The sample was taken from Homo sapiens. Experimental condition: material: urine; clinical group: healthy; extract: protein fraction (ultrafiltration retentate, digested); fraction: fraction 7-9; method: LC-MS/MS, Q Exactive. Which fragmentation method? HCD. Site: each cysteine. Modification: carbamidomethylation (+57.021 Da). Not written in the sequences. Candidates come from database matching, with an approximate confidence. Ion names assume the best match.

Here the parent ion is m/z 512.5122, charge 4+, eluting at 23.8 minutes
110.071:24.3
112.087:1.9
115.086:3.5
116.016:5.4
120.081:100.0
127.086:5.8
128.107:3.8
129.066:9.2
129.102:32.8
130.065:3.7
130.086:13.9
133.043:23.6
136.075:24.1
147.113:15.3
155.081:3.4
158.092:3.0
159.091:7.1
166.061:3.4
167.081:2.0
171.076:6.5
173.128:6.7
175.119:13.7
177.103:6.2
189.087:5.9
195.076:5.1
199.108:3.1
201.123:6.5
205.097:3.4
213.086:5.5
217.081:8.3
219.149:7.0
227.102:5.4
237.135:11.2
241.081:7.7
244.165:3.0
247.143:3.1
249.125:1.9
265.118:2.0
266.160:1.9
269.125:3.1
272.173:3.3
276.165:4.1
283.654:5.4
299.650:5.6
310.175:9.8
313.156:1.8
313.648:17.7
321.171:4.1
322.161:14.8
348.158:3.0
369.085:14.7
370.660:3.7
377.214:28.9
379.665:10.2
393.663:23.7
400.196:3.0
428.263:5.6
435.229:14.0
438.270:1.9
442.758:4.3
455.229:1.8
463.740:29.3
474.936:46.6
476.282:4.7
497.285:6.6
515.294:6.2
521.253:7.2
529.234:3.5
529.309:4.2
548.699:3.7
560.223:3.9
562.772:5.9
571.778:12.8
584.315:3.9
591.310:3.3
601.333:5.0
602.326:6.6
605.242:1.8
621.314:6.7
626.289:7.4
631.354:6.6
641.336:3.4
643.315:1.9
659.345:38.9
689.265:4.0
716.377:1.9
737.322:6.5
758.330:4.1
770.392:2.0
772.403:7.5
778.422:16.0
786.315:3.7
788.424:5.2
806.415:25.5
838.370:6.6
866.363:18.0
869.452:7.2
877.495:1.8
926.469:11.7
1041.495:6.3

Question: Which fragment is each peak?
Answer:
y1 147.11
y2 310.18
y3 438.27
y4 601.33
y6 772.40
y7 869.45
y7^2 435.23
y8 926.47
y8^2 463.74
y9 1041.50
y9^2 521.25
y10^2 571.78
y11^2 621.31
b4 428.26
b5 515.29
b6 602.33
b7 659.35
b8 806.42
y1-18 129.10
y1-17 130.09
y8-17^2 455.23
y10-18^2 562.77
b2-17^2 127.09
b5-18 497.29
b6-18 584.32
b7-18 641.34
b7-18^2 321.17
a7 631.35
a8 778.42
internal GP 155.08
internal VT-28 173.13
internal GF-28 177.10
internal TD-28 189.09
internal VT 201.12
internal GF 205.10
internal TD 217.08
internal FV-28 219.15
internal FV 247.14
internal PGN 269.13
R-17 immonium 112.09
F immonium 120.08
Y immonium 136.08

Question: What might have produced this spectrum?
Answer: RLTGSSGFVTDGPGNYKYK
Estimated confidence: almost certain

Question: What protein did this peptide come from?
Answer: Attractin (ATRN, O75882), residues 137 to 155.

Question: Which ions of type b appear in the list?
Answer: b4, b5, b6, b7 and b8.

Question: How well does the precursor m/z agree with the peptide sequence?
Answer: The m/z should be 512.5115 in theory, so the error is +1.3 ppm.